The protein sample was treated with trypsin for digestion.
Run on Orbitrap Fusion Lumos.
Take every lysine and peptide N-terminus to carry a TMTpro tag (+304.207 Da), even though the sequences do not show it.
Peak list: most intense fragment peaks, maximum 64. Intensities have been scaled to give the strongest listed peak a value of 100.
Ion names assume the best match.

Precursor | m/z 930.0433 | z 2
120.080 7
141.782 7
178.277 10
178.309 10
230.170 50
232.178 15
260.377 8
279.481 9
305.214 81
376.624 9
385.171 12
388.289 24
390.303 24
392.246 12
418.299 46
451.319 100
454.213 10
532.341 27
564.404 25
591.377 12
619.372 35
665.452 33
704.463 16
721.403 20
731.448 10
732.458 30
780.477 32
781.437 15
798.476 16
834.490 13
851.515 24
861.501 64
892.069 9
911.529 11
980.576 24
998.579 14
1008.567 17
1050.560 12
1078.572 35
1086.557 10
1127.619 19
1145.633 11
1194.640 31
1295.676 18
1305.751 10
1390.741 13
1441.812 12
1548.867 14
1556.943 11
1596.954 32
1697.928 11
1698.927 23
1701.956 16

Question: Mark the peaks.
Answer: 451.319 = y1; 564.404 = y2; 665.452 = y3; 780.477 = y4; 851.515 = y5; 998.579 = y6; 1127.619 = y7; 721.403 = y10 2+; 418.299 = b1; 532.341 = b2; 619.372 = b3; 732.458 = b4; 861.501 = b5; 1008.567 = b6; 1194.640 = b8; 1295.676 = b9; 834.490 = y5-NH3; 980.576 = y6-H2O; 1390.741 = b10-H2O; 390.303 = a1; 591.377 = a3; 704.463 = a4; 120.080 = imm F; 305.214 = cleaved tag

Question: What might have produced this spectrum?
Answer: LNSIEFADTIK
Confidence: near certain, 99%

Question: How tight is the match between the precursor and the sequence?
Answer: m/z calculated: 930.0421. Resulting error: +1.3 ppm.

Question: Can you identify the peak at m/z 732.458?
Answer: The peak at m/z 732.458 comes from b4, that is, the first 4 residues (LNSI), charge 1+.

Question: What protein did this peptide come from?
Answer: Transferrin receptor protein 1 (Tfrc, Q62351), residues 137 to 147.